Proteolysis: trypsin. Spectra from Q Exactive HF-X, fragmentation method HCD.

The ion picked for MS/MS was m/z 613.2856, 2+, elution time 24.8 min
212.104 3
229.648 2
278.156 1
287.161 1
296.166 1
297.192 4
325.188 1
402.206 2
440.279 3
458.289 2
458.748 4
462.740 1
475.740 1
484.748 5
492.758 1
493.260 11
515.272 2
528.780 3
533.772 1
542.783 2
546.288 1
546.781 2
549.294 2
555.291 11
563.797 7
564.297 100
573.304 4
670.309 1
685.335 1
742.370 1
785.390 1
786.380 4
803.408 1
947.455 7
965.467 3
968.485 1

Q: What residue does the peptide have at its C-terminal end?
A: R (arginine).

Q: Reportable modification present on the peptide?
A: Yes. Mods: phosphorylation on S3, a heavy SILAC label on R8 and a heavy SILAC label on R10.

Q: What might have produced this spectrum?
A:
1) AAS[Phospho]LTEDR[Label:13C(6)]DR[Label:13C(6)]	0.99

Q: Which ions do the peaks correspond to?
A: b(3)-H3PO4 = 212.104, y(2)-H2O = 278.156, y(2) = 296.166, b(4)-H3PO4 = 325.188, y(6)²⁺ = 402.206, y(3)-H2O = 440.279, y(3) = 458.289, y(7)²⁺ = 458.748, y(8)-H3PO4²⁺ = 493.260, y(9)-H3PO4²⁺ = 528.780, p-H3PO4²⁺ = 564.297, b(7)-H3PO4 = 670.309, y(5)-NH3 = 685.335, y(6)-H2O = 785.390, y(6)-NH3 = 786.380, y(6) = 803.408, b(9)-H3PO4 = 947.455